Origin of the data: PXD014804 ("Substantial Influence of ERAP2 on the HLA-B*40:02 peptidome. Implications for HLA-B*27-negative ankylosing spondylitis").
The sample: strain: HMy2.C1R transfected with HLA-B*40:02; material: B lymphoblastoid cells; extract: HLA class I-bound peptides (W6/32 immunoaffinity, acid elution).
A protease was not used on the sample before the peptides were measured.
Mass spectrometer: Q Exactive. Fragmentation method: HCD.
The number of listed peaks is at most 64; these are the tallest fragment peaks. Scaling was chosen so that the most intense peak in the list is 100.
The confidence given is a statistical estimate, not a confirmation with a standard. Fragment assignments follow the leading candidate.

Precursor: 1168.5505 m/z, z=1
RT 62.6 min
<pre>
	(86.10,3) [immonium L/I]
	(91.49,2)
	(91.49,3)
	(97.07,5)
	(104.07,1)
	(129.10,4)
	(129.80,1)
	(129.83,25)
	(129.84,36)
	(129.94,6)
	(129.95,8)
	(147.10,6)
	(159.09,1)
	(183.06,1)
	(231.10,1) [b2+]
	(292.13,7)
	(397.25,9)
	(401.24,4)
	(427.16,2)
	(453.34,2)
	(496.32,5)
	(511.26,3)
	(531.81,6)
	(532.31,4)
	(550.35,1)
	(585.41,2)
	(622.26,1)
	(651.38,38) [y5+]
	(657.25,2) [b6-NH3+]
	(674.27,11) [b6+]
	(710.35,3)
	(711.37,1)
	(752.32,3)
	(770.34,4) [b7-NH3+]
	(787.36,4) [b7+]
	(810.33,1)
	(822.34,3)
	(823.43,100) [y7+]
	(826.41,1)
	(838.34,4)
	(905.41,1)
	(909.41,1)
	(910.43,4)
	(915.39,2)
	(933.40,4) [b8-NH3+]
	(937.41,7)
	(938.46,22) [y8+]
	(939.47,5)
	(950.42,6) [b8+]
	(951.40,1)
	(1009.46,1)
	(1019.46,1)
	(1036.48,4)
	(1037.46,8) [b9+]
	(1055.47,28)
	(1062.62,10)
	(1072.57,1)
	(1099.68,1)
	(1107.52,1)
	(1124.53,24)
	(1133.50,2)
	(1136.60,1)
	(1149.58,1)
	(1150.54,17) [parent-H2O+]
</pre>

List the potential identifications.
TEDGDRLYSL
How sure: 0.99

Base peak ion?
The ion y7+ gives the peak at m/z 823.43; it corresponds to the last 7 residues (GDRLYSL), charge 1+.